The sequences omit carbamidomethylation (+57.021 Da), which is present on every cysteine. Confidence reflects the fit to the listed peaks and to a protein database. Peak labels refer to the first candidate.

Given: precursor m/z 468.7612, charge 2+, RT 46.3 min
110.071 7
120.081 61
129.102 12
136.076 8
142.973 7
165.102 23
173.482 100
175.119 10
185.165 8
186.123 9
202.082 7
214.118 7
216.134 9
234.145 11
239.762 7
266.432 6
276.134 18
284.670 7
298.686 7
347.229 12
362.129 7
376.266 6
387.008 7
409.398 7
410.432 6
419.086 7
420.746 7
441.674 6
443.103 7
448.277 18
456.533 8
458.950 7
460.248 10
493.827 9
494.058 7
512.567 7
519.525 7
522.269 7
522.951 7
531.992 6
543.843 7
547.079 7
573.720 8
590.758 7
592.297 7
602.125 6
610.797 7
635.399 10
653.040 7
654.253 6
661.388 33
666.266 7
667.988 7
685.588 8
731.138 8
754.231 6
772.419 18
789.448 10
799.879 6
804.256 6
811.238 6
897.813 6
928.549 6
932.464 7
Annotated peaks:
120.081  imm(F)
129.102  y1-H2O
216.134  y2-H2O
234.145  y2
276.134  b2
347.229  y3
448.277  y4
460.248  parent-NH3^2+
661.388  y6
772.419  y7-NH3
789.448  y7
Plausible peptides:
- FQNVTLSK | confident
Mods: none
Theoretical neutral mass: 935.5076 Da
Share of listed intensity explained: 30%
Bond coverage: 5 of 7
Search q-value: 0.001
Organism: Chlamydomonas reinhardtii
Cleavage: one end was not made by the enzyme
Order not shown by the fragments: N3-V4, S7-K8

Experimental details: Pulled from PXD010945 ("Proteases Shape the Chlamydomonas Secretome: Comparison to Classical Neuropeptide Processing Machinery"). The sample is from Chlamydomonas reinhardtii. Conditions of this sample: material: soluble secretome of mating gametes; extract: SDS-PAGE gel slice, tryptic digest. Digestion was done with trypsin. Instrument = Orbitrap Fusion; fragmentation = HCD.